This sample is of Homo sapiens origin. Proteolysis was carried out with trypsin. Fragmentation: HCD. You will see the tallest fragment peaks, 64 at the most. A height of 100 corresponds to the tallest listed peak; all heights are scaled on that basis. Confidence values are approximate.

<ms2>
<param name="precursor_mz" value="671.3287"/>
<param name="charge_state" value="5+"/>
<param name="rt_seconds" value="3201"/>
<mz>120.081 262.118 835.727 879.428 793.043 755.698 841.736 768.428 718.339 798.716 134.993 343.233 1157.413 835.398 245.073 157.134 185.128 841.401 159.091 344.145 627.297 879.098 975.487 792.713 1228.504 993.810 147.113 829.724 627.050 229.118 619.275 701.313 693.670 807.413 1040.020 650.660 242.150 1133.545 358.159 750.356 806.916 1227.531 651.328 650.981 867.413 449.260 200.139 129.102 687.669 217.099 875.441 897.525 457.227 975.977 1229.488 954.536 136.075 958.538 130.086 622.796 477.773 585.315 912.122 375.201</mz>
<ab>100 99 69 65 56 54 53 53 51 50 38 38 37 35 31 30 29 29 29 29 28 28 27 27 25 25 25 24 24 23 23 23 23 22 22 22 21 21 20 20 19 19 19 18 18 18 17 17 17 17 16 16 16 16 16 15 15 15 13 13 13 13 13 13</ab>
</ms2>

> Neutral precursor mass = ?
It is 3351.607 Da, since (m/z − 1.00728) × 5 gives that value.

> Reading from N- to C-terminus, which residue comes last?
Lysine, i.e. K.

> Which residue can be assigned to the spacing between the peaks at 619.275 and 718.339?
The peaks are 99.064 apart, matching valine (V) with residue mass 99.068.

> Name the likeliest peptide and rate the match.
FNIDEVLQEWEAEHGKEETNGPSNQKPVK
Probability correct: 99%

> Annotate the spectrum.
* 147.113 = y(1)+
* 343.233 = y(3)+
* 897.525 = y(8)+
* 449.260 = y(8)++
* 954.536 = y(9)+
* 477.773 = y(9)++
* 585.315 = y(11)++
* 806.916 = y(15)++
* 875.441 = y(16)++
* 975.487 = y(18)++
* 650.660 = y(18)+++
* 1040.020 = y(19)++
* 693.670 = y(19)+++
* 755.698 = y(20)+++
* 798.716 = y(21)+++
* 841.401 = y(22)+++
* 879.098 = y(23)+++
* 912.122 = y(24)+++
* 262.118 = b(2)+
* 375.201 = b(3)+
* 619.275 = b(5)+
* 718.339 = b(6)+
* 129.102 = y(1)-H2O+
* 130.086 = y(1)-NH3+
* 701.313 = b(6)-NH3+
* 229.118 = internal ID
* 242.150 = internal LQ
* 344.145 = internal DEV
* 358.159 = internal IDE
* 457.227 = internal IDEV
* 120.081 = Imm-F
* 159.091 = Imm-W
* 807.413 = y(15)++ iso1
* 841.736 = y(22)+++ iso1
* 879.428 = y(23)+++ iso1

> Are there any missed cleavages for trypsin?
Cleavage did not occur after K16; the total is 1.

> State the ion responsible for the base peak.
The peak at m/z 120.081 belongs to Imm-F, i.e. the immonium ion of phenylalanine.

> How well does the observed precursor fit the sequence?
The calculated m/z equals 671.3274; accordingly, the error equals +1.9 ppm.

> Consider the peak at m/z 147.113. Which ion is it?
At m/z 147.113 the ion is y(1)+, which denotes the last residue (K), charge 1+.